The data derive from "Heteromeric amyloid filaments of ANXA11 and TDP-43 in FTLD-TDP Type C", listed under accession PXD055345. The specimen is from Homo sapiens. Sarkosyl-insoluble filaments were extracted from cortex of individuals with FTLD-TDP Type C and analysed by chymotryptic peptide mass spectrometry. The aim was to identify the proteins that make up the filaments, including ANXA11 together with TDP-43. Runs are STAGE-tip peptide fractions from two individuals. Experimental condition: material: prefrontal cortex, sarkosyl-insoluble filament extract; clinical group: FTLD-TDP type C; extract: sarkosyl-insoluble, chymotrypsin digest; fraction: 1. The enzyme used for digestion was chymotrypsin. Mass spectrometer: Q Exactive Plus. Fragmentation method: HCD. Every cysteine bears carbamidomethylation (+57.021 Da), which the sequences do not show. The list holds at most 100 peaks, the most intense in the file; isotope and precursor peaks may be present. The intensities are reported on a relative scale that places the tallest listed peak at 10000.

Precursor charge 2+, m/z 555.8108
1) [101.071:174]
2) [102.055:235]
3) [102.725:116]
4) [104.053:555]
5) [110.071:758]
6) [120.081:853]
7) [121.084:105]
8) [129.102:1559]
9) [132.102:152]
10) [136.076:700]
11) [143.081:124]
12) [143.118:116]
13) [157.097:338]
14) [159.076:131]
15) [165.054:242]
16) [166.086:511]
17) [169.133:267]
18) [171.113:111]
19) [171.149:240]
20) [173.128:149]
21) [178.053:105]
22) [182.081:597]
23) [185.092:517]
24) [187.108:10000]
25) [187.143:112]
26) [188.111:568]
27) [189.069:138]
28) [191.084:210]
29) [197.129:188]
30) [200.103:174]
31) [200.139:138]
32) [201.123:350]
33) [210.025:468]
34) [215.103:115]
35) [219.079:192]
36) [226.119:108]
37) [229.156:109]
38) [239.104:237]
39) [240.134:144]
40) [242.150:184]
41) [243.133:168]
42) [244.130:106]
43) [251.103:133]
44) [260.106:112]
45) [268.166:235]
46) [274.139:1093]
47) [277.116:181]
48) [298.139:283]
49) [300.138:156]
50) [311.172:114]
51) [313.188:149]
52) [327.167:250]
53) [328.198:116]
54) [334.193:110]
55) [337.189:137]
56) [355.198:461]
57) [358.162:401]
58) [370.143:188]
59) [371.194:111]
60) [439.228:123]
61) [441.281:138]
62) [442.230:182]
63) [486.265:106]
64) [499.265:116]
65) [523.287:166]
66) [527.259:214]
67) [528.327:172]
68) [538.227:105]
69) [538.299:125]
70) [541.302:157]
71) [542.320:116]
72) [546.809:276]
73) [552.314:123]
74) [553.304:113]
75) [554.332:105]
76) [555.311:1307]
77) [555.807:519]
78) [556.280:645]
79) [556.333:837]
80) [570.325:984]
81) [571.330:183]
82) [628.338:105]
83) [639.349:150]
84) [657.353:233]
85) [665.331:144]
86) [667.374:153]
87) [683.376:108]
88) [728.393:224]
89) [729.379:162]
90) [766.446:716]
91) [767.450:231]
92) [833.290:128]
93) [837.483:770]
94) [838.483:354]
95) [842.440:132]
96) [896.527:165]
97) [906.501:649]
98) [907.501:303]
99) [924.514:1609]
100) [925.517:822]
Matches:
- KAQLEPVASPA [near certain, 99%]
Chemical formula: C49H83N13O16
Theoretical neutral mass: 1109.6081 Da
Error: -0.9 ppm
Matched intensity: 60%
Source protein: Plectin (PLEC, Q15149)
Species: Homo sapiens
Specificity: one end was not made by the enzyme
Interpreted peaks:
  187.108 y2
  274.139 y3
  541.302 y6
  200.139 b2
  328.198 b3
  441.281 b4
  570.325 b5
  667.374 b6
  334.193 b6++
  766.446 b7
  837.483 b8
  924.514 b9
  327.167 y4-H2O
  523.287 y6-H2O
  311.172 b3-NH3
  552.314 b5-H2O
  553.304 b5-NH3
  906.501 b9-H2O
  546.809 prec-H2O++
  555.807 prec++
  143.118 internal-VA-CO
  157.097 internal-SP-CO
  159.076 internal-AS
  169.133 internal-PV-CO
  171.113 internal-VA
  185.092 internal-SP
  197.129 internal-PV
  200.103 internal-AQ
  242.150 internal-QL
  243.133 internal-LE
  268.166 internal-PVA
  313.188 internal-AQL
  355.198 internal-PVAS
  371.194 internal-QLE
  442.230 internal-AQLE
  101.071 imm Q
  102.055 imm E
  188.111 y2 isotope
  571.330 b5 isotope
  767.450 b7 isotope
  838.483 b8 isotope
  907.501 b9-H2O isotope
  925.517 b9 isotope